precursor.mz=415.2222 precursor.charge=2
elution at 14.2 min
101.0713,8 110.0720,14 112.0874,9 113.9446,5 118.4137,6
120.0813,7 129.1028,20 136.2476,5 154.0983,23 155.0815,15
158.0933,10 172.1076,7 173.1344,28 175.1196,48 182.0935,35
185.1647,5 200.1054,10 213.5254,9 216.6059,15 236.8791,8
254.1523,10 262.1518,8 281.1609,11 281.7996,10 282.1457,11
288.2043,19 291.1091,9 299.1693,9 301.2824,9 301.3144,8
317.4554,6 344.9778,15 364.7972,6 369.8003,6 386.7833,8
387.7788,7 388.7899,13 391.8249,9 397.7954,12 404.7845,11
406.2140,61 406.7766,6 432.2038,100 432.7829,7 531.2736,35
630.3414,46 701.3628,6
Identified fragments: {"175.1196": "y1 +R", "432.2038": "y3 +PC(+57.02)", "531.2736": "y4 +V", "630.3414": "y5 +V", "200.1054": "b2 +QA", "299.1693": "b3 +V", "158.0933": "y1-17", "182.0935": "b2-18", "281.1609": "b3-18", "282.1457": "b3-17", "101.0713": "a1", "172.1076": "a2", "406.2140": "precursor-18^2+", "112.0874": "imm(R-17)"}
Possible peptides:
- QAVVPC(+57.02)R [98%]
PTMs: carbamidomethylation on C6
Monoisotopic mass: 828.4276 Da
Backbone bonds with an ion: 4 of 6
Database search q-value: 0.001
Precursor neutral mass: 828.430 Da
Residues the ladder does not order: Q1-A2, P5-C6

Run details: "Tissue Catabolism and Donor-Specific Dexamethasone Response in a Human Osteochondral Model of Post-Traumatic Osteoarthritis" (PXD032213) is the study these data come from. Source organism: Homo sapiens. The protease used was trypsin. Fragmentation was carried out by HCD, with Q Exactive HF-X as the instrument.